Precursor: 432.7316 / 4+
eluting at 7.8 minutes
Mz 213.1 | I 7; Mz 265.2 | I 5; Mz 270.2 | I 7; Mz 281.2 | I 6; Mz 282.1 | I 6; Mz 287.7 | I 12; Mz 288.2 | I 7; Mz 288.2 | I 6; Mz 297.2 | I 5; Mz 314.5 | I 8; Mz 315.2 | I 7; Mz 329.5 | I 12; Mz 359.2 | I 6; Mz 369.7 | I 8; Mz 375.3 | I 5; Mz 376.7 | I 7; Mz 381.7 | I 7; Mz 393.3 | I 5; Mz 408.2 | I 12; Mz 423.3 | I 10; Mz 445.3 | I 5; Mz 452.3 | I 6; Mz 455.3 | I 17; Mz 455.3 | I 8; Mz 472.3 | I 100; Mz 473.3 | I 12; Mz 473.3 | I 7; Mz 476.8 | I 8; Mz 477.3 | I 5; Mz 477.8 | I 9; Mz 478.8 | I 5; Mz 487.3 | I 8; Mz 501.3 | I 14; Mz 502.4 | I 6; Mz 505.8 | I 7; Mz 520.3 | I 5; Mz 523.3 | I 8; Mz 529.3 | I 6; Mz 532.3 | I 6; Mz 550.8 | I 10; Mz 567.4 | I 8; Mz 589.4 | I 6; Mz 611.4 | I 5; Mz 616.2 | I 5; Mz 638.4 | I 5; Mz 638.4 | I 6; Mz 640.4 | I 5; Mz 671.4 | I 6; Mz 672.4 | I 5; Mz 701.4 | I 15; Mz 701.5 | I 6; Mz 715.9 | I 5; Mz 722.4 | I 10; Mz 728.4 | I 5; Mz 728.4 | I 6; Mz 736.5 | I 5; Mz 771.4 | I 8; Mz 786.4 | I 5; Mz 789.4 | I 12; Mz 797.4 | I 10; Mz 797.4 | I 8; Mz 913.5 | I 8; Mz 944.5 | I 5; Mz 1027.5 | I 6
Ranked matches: {"SRKPSDGSPDTKPSRL": "99%"}
Mods: none | Molecular formula: C71H122N24O26 | Monoisotopic mass: 1726.8962 Da | Precursor error: +0.6 ppm | Explained intensity: 37% | Bonds covered: 7 of 15 | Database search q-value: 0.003 | Protein's organism: Homo sapiens | Neutral mass: 1726.897 Da | Order taken from the database: S1-D6, P9-D10, T11-K12, R15-L16
Labelled peaks: 288.2 y2 +RL, 375.3 y3 +S, 472.3 y4 +P, 701.4 y6 +TK, 913.5 y8 +PD, 529.3 y10^2 +GS, 671.4 b6, 728.4 b7 +G, 408.2 b8^2 +S, 1027.5 b10 +PD, 455.3 y4-NH3, 797.4 b8-H2O, 473.3 y4 13C

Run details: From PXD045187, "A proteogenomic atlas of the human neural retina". Species sampled: Homo sapiens. Recorded for this sample: material: neural retina; clinical group: healthy (no visual impairment). For digestion, chymotrypsin was used. The instrument in this experiment was timsTOF Pro 2. Fragment m/z values are accurate only to about 0.5.